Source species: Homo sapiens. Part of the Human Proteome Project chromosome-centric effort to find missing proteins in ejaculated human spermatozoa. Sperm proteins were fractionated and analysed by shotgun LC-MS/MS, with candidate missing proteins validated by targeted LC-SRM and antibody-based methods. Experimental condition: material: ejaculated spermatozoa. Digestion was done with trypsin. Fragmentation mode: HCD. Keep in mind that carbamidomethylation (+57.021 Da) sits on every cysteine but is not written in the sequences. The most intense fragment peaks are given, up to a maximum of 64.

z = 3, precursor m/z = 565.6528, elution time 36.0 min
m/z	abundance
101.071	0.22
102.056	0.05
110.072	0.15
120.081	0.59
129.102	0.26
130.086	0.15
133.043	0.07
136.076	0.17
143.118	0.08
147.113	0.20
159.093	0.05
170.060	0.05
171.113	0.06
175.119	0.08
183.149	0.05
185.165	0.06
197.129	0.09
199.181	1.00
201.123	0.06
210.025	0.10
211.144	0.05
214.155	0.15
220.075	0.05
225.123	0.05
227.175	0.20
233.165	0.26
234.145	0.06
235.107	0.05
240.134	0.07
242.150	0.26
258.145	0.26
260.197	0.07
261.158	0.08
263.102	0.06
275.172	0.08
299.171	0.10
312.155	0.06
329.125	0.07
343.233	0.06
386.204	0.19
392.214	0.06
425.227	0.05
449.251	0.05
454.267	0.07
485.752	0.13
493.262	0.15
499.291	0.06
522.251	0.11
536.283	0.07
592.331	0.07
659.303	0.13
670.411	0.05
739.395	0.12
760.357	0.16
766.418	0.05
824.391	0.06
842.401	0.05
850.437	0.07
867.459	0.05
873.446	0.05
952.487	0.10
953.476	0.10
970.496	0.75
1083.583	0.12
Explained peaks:
- immonium Q, 101.07
- immonium H, 110.07
- y1-H2O, 129.10
- y1-NH3, 130.09
- int(GI-CO), 143.12
- y1, 147.11
- int(GI), 171.11
- int(LP-CO), 183.15
- a2, 199.18
- int(IS), 201.12
- int(LP), 211.14
- int(IQ-CO), 214.16
- b2, 227.18
- int(ISG-H2O), 240.13
- int(IQ), 242.15
- int(ISG), 258.15
- y2, 261.16
- int(GIQ), 299.17
- int(SGIQ), 386.20
- int(PLTH), 449.25
- y9++, 485.75
- y5, 522.25
- int(PLTHS), 536.28
- y7, 760.36
- b15-NH3++, 766.42
- y8, 873.45
- y9-H2O, 952.49
- y9-NH3, 953.48
- y9, 970.50
- y10, 1083.58
Peptide matches:
1. LISGIQLPLTHSSSNK (confidence 99%)
Modified residues: none
Share of listed intensity explained: 63%
Protein match: 1-phosphatidylinositol 4,5-bisphosphate phosphodiesterase zeta-1 (PLCZ1, Q86YW0)
Location: 488-503
Neutral mass: 1693.937 Da
Order not fixed by the main ion series: S3-Q6, T10-H11